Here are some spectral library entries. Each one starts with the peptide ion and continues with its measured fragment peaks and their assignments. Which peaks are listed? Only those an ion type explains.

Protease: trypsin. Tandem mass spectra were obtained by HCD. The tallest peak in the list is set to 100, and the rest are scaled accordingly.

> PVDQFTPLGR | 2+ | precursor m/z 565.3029
<pre>
169.134 / 100.0 = a2
933.482 / 81.5 = y8
818.455 / 31.4 = y7
690.395 / 29.9 = y6
197.129 / 26.7 = b2
442.279 / 26.6 = y4
1032.553 / 23.7 = y9
312.156 / 23.4 = b3
543.328 / 23.2 = y5
120.081 / 18.5 = Imm-F
801.431 / 13.5 = y7-NH3
175.120 / 12.1 = y1
425.253 / 10.6 = y4-NH3
916.460 / 6.6 = y8-NH3
244.094 / 6.2 = int(DQ)
440.218 / 5.9 = b4
232.141 / 3.9 = y2
915.469 / 3.2 = y8-H2O
211.146 / 3.1 = int(PL)
183.150 / 3.0 = int(PL-CO)
</pre>
ID confidence: secure, 99%

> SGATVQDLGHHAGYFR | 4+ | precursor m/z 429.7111
<pre>
110.072 / 100.0 = Imm-H
120.081 / 97.9 = Imm-F
136.076 / 83.6 = Imm-Y
175.120 / 28.3 = y1
750.369 / 26.7 = y6
145.061 / 25.4 = b2
173.129 / 25.3 = int(TV-CO)
613.310 / 22.1 = y5
117.066 / 20.2 = a2
642.303 / 16.9 = y11-NH3^2
299.136 / 11.2 = b4-H2O
542.274 / 10.1 = y4
195.090 / 9.8 = int(GH)
201.124 / 9.3 = int(TV)
375.690 / 9.2 = y6^2
167.095 / 8.6 = int(GH-CO)
216.099 / 8.2 = b3
317.149 / 7.3 = b4
587.290 / 6.7 = y10^2 isotope
398.204 / 6.4 = b5-H2O
472.731 / 6.2 = y8^2
444.222 / 5.8 = y7^2
586.787 / 5.8 = y10^2
529.773 / 5.8 = y9^2 isotope
529.273 / 5.6 = y9^2
</pre>
ID confidence: secure, 99%

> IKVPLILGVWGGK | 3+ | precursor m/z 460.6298
<pre>
603.327 / 100.0 = y6
447.237 / 80.6 = y4
261.157 / 71.8 = y3
129.103 / 69.1 = y1-H2O
716.411 / 54.5 = y7
159.092 / 44.4 = Imm-W
551.394 / 41.6 = b5
147.114 / 38.3 = y1
664.477 / 25.1 = b6
211.145 / 23.5 = b4-NH3^2
324.229 / 22.3 = b3-NH3
204.135 / 21.8 = y2
130.087 / 19.3 = y1-NH3
546.308 / 17.9 = y5
341.256 / 16.5 = b3
438.310 / 16.2 = b4
242.188 / 14.5 = b2
523.400 / 9.1 = a5
437.315 / 8.2 = int(PLIL)
534.364 / 8.0 = b5-NH3
171.113 / 7.2 = int(LG)
430.215 / 6.7 = y4-NH3
197.129 / 6.4 = int(VP)
829.499 / 6.3 = y8
310.215 / 6.1 = int(VPL)
</pre>
ID confidence: secure, 99%

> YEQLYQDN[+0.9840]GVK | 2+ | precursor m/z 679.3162
<pre>
136.076 / 100.0 = Imm-Y
129.103 / 40.7 = y1-H2O
265.120 / 37.4 = a2
824.382 / 30.4 = y7
147.114 / 21.6 = y1
418.233 / 21.2 = y4
293.114 / 20.7 = b2
303.205 / 19.2 = y3
421.173 / 18.2 = b3
533.260 / 16.9 = y5
937.471 / 15.8 = y8
661.318 / 14.6 = y6
644.289 / 12.1 = y6-NH3
130.087 / 10.1 = y1-NH3
1048.506 / 9.0 = y9-NH3
524.259 / 7.4 = y9-H2O^2
240.098 / 7.3 = int(EQ-H2O)
1065.528 / 7.0 = y9
643.312 / 6.1 = y6-H2O
258.109 / 5.1 = int(EQ)
</pre>
ID confidence: secure, 99%